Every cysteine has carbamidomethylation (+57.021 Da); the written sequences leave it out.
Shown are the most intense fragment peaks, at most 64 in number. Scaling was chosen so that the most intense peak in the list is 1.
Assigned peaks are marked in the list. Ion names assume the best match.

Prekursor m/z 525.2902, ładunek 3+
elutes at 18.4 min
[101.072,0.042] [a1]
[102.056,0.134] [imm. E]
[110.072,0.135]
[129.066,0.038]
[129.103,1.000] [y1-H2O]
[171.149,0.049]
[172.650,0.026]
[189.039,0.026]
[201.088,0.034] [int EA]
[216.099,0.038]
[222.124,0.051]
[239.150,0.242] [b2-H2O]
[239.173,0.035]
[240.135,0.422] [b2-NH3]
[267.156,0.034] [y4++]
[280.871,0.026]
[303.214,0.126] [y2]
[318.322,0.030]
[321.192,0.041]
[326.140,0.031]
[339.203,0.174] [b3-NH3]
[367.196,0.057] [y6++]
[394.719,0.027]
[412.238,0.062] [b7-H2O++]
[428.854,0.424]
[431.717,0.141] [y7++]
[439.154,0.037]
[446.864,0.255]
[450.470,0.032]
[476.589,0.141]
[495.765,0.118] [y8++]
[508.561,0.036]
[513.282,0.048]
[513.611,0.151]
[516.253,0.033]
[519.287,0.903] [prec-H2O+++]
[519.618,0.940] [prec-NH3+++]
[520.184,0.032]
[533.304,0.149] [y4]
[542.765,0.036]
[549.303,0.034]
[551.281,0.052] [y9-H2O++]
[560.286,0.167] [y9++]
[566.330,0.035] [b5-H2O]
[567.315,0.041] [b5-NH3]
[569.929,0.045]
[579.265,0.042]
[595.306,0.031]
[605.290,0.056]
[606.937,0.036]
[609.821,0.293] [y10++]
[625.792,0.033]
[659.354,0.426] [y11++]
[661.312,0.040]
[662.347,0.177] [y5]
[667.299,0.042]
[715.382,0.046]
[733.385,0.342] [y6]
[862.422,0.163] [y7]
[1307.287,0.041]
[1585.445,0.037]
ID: QKVVEKEAETERK
Certainty: confident
Mods: none
Formula: C66H116N20O24
Error: +1.0 ppm
Stretches of unproven order: Q1-K2, T10-E11, R12-K13

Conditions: The sample comes from Homo sapiens. Experimental condition: strain: K562; material: nuclear fraction; extract: total protein; method: nanoLC-MS/MS Q Exactive Plus, data-dependent. Enzyme used for proteolysis: trypsin. The fragments were produced by HCD.